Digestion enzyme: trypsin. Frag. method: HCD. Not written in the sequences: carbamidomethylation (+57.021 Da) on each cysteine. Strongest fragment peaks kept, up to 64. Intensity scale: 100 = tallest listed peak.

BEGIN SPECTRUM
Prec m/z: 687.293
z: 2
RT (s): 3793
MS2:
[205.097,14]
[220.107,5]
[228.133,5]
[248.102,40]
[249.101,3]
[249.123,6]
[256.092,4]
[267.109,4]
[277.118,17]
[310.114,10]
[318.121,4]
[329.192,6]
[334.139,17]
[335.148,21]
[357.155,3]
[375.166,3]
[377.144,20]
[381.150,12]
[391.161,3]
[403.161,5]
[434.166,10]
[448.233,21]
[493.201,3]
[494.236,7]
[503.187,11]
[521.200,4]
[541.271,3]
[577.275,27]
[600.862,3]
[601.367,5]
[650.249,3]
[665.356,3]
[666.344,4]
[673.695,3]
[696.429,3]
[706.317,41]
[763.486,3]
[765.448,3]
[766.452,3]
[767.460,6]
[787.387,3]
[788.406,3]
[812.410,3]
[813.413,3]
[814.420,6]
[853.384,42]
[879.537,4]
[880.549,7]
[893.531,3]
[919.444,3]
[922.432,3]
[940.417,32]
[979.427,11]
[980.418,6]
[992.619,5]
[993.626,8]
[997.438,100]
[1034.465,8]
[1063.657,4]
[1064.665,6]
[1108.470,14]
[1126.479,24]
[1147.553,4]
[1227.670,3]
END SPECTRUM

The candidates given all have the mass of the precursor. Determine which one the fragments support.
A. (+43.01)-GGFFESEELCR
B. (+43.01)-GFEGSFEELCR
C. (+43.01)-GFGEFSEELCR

Answer B: (+43.01)-GFEGSFEELCR. Matched fragment ions of the b and y series: 4 for A, 12 for B and 8 for C.

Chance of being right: 0.99
Annotation: 335.148 (y2), 448.233 (y3), 577.275 (y4), 706.317 (y5), 853.384 (y6), 940.417 (y7), 997.438 (y8), 1126.479 (y9), 248.102 (b2), 377.144 (b3), 434.166 (b4), 521.200 (b5), 318.121 (y2-NH3), 979.427 (y8-H2O), 980.418 (y8-NH3), 1108.470 (y9-H2O), 503.187 (b5-H2O), 650.249 (b6-H2O), 220.107 (a2), 493.201 (a5), 249.123 (int FE-CO), 277.118 (int FE), 334.139 (int FEG), 403.161 (int ELC)